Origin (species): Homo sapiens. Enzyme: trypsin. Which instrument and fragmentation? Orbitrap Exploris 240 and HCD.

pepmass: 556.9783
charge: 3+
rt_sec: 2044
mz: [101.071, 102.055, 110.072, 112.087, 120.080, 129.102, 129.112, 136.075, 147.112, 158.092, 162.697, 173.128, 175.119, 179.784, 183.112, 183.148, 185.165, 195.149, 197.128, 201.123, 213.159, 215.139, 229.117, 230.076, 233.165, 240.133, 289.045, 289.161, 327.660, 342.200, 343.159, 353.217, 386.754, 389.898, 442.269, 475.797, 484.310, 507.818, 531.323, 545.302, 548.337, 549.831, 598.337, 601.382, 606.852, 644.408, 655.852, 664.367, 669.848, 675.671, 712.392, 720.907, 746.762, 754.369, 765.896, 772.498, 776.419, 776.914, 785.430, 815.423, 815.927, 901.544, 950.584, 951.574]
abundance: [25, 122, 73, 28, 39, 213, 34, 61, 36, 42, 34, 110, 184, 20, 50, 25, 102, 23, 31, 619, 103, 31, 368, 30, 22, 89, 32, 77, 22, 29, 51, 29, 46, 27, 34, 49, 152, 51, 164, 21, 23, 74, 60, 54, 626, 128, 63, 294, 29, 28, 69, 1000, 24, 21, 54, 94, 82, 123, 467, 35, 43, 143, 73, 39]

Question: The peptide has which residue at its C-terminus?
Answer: Residue: arginine (R).

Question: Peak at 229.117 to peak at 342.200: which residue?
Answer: A gap of 113.083 fits leucine or isoleucine (L/I), residue mass 113.084.

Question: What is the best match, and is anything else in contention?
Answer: VELDNMPLRGKQLR (prob. 0.99)

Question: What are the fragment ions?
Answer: 101.07 = Q immonium; 102.06 = E immonium; 112.09 = R-NH3 immonium; 129.11 = R immonium; 158.09 = y1-NH3; 175.12 = y1; 201.12 = a2; 229.12 = b2; 230.08 = int. DN; 342.20 = b3; 343.16 = int. LDN; 475.80 = y8-NH3^2; 484.31 = y8^2; 549.83 = y9^2; 598.34 = y10-NH3^2; 601.38 = y5; 606.85 = y10^2; 655.85 = y11-NH3^2; 664.37 = y11^2; 712.39 = y12-NH3^2; 720.91 = y12^2; 776.42 = y13-H2O^2; 776.91 = y13-NH3^2; 785.43 = y13^2; 950.58 = y8-NH3